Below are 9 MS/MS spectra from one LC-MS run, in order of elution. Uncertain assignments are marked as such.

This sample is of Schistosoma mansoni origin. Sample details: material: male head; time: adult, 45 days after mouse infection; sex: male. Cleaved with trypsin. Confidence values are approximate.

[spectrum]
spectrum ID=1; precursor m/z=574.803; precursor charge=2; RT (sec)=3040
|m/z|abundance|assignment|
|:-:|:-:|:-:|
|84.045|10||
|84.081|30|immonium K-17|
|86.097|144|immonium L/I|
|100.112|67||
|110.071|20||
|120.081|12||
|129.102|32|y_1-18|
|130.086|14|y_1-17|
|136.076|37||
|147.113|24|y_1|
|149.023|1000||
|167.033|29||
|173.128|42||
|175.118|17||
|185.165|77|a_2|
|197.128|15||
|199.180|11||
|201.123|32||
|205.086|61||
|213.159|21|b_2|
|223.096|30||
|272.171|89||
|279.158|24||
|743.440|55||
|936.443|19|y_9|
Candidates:
1) LVSGGC(+57.02)DSLIK 0.60
Neutral mass: 1147.591 Da

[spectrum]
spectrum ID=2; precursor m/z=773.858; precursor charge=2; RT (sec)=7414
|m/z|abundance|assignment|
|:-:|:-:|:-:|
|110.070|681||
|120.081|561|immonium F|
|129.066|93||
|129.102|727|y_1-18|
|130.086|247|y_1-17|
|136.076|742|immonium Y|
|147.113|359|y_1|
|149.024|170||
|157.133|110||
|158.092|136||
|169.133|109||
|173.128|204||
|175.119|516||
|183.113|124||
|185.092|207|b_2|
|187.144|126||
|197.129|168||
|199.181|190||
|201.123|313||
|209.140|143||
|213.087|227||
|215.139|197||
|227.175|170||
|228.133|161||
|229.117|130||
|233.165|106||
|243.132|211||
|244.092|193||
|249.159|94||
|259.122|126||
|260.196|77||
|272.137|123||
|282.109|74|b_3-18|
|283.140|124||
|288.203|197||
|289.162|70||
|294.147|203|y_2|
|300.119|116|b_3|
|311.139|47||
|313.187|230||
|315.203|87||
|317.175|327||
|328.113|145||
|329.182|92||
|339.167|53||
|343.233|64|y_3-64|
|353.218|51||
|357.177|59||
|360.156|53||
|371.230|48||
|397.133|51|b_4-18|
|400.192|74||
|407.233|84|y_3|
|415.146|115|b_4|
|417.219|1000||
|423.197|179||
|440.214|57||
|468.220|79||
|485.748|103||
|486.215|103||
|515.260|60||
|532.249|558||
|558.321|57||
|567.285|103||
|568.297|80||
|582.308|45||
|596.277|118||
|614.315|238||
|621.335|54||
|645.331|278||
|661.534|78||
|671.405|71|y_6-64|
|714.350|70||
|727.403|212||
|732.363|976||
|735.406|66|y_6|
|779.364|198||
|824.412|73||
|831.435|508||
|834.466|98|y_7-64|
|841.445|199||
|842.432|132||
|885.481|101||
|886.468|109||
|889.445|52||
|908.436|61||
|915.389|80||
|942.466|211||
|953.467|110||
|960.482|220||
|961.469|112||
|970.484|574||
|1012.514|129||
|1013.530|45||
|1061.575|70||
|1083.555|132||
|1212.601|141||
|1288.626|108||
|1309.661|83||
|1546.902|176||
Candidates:
1) SPDDSFYTNLLM(+15.99)K 0.99
PTMs: oxidation on M12
Share of listed intensity explained: 21%
Bond coverage: 7 of 12
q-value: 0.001
Neutral mass: 1545.701 Da
Order not fixed by the main ion series: S1-P2, S5-Y7, T8-L10

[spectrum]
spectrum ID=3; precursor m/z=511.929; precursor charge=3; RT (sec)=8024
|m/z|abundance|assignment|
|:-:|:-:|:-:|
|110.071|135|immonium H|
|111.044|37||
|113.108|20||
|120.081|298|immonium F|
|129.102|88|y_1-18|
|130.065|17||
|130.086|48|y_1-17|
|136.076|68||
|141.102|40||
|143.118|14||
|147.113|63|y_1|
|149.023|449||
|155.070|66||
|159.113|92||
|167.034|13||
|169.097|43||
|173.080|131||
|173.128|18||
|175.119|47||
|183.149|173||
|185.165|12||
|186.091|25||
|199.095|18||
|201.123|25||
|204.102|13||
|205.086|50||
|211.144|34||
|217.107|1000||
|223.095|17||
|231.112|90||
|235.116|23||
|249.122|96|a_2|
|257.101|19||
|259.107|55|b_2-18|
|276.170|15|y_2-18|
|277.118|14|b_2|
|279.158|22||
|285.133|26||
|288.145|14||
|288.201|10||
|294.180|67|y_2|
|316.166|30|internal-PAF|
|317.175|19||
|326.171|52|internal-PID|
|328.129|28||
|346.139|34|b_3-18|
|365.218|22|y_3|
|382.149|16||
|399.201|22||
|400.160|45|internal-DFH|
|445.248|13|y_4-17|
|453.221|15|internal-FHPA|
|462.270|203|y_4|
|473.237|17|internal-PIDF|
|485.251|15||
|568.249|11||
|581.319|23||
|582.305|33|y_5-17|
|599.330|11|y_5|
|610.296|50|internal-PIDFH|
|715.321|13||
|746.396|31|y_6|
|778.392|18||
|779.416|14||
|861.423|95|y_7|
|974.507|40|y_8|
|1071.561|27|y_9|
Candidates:
1) EFSVPIDFHPAFK 0.99
PTMs: none
Share of listed intensity explained: 36%
Bond coverage: 10 of 12
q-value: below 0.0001
Neutral mass: 1532.765 Da
Order not fixed by the main ion series: E1-F2, S3-V4

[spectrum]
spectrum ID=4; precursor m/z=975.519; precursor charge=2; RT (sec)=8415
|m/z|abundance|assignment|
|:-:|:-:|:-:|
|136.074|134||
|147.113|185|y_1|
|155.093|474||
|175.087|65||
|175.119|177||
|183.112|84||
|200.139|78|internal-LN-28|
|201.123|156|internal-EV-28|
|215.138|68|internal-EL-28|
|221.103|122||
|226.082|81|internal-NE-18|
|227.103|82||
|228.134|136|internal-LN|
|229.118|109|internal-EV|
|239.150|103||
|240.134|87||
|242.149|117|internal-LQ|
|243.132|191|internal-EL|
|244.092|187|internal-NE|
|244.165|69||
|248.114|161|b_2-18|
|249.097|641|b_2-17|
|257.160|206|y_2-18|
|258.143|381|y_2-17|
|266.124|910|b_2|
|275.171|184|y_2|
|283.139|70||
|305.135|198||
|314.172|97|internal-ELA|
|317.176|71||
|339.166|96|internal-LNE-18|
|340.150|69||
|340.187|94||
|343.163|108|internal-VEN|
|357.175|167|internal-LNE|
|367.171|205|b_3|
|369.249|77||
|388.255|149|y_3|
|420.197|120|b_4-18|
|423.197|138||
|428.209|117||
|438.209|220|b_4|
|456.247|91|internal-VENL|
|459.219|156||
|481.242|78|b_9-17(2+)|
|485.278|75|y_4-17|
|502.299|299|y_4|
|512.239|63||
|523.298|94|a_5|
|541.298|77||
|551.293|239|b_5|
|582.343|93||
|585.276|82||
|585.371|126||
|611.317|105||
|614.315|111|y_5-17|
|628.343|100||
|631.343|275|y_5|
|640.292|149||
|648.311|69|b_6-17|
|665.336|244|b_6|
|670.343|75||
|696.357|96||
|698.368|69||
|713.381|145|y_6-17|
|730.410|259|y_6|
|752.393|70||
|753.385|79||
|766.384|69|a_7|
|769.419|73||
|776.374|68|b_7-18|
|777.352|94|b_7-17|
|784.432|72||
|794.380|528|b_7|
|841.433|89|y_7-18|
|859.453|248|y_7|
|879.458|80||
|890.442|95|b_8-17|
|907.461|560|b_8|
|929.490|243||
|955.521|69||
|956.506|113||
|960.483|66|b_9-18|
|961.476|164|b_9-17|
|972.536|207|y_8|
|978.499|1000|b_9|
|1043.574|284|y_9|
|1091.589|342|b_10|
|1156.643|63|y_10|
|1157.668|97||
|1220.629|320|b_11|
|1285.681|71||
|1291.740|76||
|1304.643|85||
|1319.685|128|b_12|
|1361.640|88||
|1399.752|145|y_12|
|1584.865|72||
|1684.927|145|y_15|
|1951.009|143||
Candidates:
1) HQTALNELALEVENLQK 0.99
PTMs: none
Share of listed intensity explained: 70%
Bond coverage: 15 of 16
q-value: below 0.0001
Neutral mass: 1949.023 Da
Order not fixed by the main ion series: H1-Q2

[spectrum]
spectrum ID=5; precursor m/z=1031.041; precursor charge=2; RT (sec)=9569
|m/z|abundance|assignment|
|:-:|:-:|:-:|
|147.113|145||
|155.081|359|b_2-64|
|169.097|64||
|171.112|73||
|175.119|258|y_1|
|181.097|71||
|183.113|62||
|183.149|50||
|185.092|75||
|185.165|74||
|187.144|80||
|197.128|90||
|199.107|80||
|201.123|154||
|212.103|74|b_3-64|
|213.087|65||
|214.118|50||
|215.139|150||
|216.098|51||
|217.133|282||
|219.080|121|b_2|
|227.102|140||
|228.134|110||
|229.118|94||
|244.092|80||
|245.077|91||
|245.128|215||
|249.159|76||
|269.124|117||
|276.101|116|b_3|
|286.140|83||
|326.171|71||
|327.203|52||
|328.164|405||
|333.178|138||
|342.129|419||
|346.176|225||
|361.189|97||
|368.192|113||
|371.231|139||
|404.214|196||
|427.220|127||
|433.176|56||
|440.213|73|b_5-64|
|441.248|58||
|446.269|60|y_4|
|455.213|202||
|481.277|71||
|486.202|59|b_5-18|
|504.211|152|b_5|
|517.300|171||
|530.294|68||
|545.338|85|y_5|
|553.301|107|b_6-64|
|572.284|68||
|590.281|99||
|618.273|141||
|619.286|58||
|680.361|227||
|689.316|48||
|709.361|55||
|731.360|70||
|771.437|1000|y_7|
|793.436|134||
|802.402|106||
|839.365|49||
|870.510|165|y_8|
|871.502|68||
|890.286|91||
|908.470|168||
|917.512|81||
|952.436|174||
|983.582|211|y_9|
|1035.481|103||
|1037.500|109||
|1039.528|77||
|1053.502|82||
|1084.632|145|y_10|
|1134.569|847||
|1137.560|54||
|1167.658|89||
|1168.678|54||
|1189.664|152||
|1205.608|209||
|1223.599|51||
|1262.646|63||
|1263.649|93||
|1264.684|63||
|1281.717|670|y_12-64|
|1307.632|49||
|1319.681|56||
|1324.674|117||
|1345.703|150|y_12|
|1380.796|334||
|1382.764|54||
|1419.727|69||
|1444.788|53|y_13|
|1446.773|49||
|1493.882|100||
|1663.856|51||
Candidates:
1) AM(+15.99)GLDIVNM(+15.99)TLVPEVSLAR 0.99
PTMs: oxidation on M2 and oxidation on M9
Share of listed intensity explained: 28%
Bond coverage: 12 of 18
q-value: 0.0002
Neutral mass: 2060.067 Da
Order not fixed by the main ion series: A1-M2, L4-D5, N8-M9, P13-E14, S16-A18

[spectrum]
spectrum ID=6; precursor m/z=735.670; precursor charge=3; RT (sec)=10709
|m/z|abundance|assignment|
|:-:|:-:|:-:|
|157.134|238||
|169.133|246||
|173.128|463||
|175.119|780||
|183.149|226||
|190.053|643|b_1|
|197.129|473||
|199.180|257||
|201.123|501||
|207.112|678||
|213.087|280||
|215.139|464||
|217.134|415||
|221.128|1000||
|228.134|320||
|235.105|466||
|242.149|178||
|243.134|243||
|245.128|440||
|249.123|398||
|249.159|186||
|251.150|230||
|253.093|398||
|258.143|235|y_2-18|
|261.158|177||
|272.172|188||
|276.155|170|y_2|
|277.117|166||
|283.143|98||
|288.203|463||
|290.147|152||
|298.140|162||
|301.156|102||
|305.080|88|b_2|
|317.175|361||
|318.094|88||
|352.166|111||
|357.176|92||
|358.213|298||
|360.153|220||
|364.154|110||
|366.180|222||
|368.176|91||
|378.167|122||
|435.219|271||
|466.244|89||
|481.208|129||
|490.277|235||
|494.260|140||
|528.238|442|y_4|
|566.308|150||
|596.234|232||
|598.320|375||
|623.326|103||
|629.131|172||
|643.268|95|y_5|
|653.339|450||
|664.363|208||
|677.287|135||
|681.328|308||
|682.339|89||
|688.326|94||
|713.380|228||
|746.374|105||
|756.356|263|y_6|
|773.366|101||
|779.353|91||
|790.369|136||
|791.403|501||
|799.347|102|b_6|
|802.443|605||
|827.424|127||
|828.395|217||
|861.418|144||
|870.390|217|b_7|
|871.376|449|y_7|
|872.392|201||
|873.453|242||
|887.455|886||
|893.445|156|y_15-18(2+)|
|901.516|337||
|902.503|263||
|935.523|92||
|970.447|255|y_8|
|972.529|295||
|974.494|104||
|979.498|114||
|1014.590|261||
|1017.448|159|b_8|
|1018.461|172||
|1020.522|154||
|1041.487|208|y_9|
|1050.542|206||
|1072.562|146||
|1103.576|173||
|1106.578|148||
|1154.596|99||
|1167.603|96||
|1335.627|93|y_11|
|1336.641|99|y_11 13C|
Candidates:
1) (+42.01)-M(+15.99)DPFLHAFFAVDLDHDEK 0.90
PTMs: acetylation on the N-terminus and oxidation on M1
Share of listed intensity explained: 15%
Bond coverage: 12 of 17
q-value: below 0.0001
Neutral mass: 2203.988 Da
Order not fixed by the main ion series: P3-H6, H15-D16, E17-K18

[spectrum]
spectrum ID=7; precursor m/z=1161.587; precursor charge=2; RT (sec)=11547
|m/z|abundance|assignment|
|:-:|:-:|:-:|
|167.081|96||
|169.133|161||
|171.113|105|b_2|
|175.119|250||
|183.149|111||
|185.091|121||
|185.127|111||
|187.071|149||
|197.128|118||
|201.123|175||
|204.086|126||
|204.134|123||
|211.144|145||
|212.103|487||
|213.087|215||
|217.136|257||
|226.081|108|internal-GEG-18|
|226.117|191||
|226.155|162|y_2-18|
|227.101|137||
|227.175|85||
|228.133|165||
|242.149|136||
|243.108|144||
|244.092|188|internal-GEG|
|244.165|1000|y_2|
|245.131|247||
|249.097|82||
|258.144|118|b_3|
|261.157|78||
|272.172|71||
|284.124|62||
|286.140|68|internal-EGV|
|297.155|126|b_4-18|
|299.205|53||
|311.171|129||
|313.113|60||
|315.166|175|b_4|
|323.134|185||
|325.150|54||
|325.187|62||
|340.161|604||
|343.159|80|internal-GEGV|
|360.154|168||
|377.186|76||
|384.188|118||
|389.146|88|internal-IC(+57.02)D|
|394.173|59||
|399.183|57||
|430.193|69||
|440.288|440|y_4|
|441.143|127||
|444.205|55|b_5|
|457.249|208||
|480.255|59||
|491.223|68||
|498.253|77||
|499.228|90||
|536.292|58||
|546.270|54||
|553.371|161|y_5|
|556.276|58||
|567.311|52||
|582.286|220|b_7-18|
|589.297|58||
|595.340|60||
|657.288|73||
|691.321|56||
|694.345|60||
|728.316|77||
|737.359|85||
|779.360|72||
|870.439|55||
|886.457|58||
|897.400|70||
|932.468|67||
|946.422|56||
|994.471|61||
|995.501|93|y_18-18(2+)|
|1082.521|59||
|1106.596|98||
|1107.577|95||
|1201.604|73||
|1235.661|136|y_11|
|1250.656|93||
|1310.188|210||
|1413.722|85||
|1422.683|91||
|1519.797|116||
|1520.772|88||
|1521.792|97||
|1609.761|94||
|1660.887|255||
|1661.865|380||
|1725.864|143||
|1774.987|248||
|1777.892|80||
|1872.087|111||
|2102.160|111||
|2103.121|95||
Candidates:
1) GLSGEGVIC(+57.02)DVGSFDYLLPVPK 0.90
PTMs: carbamidomethylation on C9
Share of listed intensity explained: 25%
Bond coverage: 8 of 21
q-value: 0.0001
Neutral mass: 2321.159 Da
Order not fixed by the main ion series: G1-L2, G6-V11, G12-L17, P19-V20, P21-K22

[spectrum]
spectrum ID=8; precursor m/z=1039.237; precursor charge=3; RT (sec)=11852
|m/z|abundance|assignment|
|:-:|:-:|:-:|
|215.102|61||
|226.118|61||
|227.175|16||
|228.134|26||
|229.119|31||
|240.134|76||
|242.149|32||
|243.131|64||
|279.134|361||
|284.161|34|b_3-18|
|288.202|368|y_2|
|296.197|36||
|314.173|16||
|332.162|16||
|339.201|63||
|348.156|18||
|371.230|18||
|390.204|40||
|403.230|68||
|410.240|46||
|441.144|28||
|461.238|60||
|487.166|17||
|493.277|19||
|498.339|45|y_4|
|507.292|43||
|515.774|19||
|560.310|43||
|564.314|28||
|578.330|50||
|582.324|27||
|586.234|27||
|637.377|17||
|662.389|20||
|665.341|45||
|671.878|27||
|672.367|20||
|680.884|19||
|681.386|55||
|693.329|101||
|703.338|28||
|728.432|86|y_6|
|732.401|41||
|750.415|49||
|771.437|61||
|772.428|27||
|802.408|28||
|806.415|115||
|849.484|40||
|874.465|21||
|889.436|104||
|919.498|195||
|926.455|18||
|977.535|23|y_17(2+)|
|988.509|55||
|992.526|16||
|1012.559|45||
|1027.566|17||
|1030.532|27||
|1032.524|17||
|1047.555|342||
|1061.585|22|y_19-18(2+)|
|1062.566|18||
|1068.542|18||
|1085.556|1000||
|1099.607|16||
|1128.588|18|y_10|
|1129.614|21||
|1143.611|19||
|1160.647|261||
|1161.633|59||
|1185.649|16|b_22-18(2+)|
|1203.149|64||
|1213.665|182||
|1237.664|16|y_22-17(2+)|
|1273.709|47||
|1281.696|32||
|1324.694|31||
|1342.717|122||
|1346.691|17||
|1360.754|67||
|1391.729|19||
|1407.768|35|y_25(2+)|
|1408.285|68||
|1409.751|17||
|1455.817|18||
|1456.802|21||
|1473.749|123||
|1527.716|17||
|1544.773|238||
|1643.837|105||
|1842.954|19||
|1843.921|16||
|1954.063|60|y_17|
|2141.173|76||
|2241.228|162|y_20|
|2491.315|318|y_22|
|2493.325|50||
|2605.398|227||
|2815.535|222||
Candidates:
1) TTVPLLSYTSVSALVIWRPTSDTEPILR 0.90
PTMs: none
Share of listed intensity explained: 16%
Bond coverage: 8 of 27
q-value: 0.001
Neutral mass: 3114.689 Da
Order not fixed by the main ion series: T1-V3, P4-L6, S7-Y8, T9-V11, S12-R18, P19-D22, T23-E24, P25-I26, L27-R28

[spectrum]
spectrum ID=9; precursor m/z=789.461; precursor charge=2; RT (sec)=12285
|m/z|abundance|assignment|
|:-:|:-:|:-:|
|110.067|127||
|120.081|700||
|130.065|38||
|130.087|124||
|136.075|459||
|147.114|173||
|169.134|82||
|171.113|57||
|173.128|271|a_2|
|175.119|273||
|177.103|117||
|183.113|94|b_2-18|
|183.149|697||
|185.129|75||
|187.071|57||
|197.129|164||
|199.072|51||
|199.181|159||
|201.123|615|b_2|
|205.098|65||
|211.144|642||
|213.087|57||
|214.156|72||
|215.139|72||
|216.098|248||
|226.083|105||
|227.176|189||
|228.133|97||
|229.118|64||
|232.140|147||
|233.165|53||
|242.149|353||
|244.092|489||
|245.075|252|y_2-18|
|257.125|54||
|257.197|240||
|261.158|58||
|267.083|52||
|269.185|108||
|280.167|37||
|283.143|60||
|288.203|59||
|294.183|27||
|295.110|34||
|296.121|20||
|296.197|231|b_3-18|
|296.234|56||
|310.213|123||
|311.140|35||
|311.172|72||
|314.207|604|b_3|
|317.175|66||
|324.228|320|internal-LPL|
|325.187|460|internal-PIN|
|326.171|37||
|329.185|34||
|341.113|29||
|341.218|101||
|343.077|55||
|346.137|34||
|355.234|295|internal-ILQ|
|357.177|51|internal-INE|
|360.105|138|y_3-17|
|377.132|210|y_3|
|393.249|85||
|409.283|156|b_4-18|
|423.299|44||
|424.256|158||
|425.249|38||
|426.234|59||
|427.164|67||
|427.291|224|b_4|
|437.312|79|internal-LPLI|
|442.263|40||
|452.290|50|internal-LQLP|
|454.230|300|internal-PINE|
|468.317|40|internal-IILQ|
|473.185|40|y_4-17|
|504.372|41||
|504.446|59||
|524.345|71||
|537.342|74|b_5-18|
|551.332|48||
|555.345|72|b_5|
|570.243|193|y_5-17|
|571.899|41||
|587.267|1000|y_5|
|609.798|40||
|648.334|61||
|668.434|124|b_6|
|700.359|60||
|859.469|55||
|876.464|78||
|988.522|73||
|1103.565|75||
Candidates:
1) SIILQLPLIPINED 0.99
PTMs: none
Share of listed intensity explained: 41%
Bond coverage: 7 of 13
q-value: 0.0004
Neutral mass: 1576.907 Da
Order not fixed by the main ion series: S1-I2, P7-I9, P10-I11, N12-D14